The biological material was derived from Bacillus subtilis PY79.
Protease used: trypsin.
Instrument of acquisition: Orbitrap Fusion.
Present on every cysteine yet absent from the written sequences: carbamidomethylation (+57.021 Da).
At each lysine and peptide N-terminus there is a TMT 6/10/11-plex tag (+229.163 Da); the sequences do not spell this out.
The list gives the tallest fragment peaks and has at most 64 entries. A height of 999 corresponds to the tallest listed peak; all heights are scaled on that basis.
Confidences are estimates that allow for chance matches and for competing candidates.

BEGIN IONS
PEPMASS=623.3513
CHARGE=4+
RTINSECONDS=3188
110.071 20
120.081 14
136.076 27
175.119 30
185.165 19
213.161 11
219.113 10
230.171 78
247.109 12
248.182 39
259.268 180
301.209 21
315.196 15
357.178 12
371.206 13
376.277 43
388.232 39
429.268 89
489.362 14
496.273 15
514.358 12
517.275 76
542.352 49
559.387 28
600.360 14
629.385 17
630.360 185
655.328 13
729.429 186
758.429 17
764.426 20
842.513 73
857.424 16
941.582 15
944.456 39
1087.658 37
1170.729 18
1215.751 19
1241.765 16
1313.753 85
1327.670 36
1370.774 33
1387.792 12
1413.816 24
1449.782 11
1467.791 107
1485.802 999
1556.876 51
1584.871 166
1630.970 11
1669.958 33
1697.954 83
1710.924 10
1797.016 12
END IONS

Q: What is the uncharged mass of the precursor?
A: Subtract 1.00728 from the m/z and multiply the result by 4: 2489.376 Da.

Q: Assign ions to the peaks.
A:
1485.802,b10-CH4SO
729.429,y6
630.360,y5
1584.871,b11-CH4SO
429.268,b2
1313.753,b8-CH4SO
1697.954,b12-CH4SO
230.171,whole tag
517.275,y4
842.513,y7
542.352,b3
388.232,y3
1370.774,b9-CH4SO
175.119,y1
301.209,b1
629.385,b4
758.429,b5
941.582,y8
371.206,y3-NH3
514.358,a3
1797.016,b13-CH4SO
357.178,internal-LEN

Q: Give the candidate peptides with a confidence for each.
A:
* AQISEM[Oxidation]KDGDVLVLENVR, probability 90%

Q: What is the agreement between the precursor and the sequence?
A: Since the calculated m/z is 623.3464, the error works out to +7.9 ppm.

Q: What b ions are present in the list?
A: b1, b2, b3, b4 and b5.

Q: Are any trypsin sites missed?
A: 1 missed: after K7.

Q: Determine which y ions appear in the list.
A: y1, y3, y4, y5, y6, y7 and y8.